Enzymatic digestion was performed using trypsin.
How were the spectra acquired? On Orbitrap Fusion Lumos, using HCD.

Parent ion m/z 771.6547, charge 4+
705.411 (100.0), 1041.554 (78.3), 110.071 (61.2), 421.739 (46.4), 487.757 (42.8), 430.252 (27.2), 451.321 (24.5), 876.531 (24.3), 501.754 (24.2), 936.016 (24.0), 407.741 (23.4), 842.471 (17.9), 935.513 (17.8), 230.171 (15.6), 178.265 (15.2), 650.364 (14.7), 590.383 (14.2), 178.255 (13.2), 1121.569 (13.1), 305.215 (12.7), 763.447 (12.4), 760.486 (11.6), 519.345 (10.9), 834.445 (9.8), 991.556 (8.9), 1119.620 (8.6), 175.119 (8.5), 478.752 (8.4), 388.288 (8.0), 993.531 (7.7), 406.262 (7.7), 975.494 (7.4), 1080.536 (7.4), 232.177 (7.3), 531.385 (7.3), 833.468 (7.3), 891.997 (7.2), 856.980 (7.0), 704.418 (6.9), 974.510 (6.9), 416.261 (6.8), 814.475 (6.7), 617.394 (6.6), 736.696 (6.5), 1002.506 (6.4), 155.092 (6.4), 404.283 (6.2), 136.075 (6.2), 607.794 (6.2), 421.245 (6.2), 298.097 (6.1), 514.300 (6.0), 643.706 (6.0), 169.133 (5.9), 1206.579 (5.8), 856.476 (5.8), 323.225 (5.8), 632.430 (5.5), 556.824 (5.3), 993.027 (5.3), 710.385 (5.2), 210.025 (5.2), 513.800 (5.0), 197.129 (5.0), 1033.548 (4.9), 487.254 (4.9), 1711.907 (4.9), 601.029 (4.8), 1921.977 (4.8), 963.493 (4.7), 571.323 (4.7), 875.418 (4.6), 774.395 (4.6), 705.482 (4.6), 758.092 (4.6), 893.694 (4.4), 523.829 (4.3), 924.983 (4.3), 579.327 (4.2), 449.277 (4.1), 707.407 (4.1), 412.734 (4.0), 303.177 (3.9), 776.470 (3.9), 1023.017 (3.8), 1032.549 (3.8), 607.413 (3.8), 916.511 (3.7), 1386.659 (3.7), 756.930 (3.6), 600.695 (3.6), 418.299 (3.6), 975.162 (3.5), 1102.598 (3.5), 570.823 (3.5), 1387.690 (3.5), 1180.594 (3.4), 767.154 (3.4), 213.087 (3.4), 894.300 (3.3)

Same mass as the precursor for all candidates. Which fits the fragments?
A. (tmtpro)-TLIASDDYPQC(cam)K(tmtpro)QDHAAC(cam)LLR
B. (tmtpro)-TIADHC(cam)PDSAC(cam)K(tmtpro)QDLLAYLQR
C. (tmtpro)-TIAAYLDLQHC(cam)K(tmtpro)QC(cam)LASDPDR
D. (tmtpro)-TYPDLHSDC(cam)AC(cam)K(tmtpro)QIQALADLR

It's B: (tmtpro)-TIADHC(cam)PDSAC(cam)K(tmtpro)QDLLAYLQR. Count the b and y ions that match: 4 for A, 28 for B, 4 for C and 3 for D.

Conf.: confident
Matched peaks:
175.119	y1 +R
303.177	y2 +Q
416.261	y3 +L
579.327	y4 +Y
650.364	y5 +A
763.447	y6 +L
876.531	y7 +L
991.556	y8 +D
1119.620	y9 +Q
776.470	y10^2+ +K(tmtpro)
856.476	y11^2+ +C(cam)
571.323	y11^3+
891.997	y12^2+ +A
935.513	y13^2+ +S
993.027	y14^2+ +D
1041.554	y15^2+ +P
1121.569	y16^2+ +C(cam)
406.262	b1 +(tmtpro)-T
519.345	b2 +I
590.383	b3 +A
705.411	b4 +D
842.471	b5 +H
421.739	b5^2+
1002.506	b6 +C(cam)
501.754	b6^2+
607.794	b8^2+ +PD
736.696	b14^3+
774.395	b15^3+ +L
430.252	y7-NH3^2+
1102.598	y9-NH3
1032.549	y15-H2O^2+
412.734	b5-H2O^2+
814.475	a5
974.510	a6
767.154	p-H2O^4+
213.087	internal PD
298.097	internal HC(cam)
963.493	internal PDSAC(cam)K(tmtpro)
110.071	Imm-H
136.075	Imm-Y
305.215	cleaved tag
856.980	y11^2+ isotope
936.016	y13^2+ isotope
993.531	y14^2+ isotope